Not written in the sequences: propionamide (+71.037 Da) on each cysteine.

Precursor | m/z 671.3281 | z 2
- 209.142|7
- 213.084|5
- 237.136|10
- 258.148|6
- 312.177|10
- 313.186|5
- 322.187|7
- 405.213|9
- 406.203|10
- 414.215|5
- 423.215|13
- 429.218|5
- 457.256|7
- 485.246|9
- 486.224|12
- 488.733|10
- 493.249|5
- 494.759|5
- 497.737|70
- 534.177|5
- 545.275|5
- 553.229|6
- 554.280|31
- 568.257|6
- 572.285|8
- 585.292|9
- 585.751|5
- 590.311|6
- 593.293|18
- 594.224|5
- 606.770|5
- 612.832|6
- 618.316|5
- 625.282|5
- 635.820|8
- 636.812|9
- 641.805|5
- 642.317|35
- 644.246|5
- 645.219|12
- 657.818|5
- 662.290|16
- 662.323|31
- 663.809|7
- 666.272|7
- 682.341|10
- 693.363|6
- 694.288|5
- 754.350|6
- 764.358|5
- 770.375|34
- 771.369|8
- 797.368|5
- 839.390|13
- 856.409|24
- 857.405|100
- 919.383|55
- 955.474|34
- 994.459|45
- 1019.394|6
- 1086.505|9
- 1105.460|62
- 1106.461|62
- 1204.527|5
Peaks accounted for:
  312.18 y2
  486.22 y3
  585.29 y4
  642.32 y5
  770.38 y6
  857.41 y7
  994.46 y8
  497.74 y8^2
  554.28 y9^2
  635.82 y10^2
  485.25 b4
  572.29 b5
  568.26 y4-NH3
  625.28 y5-NH3
  488.73 y8-H2O^2
  545.28 y9-H2O^2
  682.34 b6-H2O
  457.26 a4
  662.32 precursor-H2O^2
  414.22 internal-YIH
Top hit: AYIHSQGVCHR (high, 99%)
PTMs: only the fixed ones
Molecular formula: C57H88N20O16S
Monoisotopic mass: 1340.6408 Da
Intensity explained: 46%
Backbone bonds with an ion: 9 of 10
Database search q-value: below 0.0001
Source protein: Glycogen synthase kinase-3 alpha (GSK3A, P49840)
Protein positions: 233-243
Organism: Homo sapiens
Precursor neutral mass: 1340.642 Da
Termini: one end was not made by the enzyme
Residues the ladder does not order: H10-R11

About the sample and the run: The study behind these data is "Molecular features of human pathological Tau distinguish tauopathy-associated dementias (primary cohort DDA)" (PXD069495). Sampled organism(s): Homo sapiens. Recorded for this sample: material: cerebral cortex; clinical group: chronic traumatic encephalopathy; extract: sarkosyl-insoluble fraction. The proteins underwent trypsin digestion. Recorded on timsTOF Pro.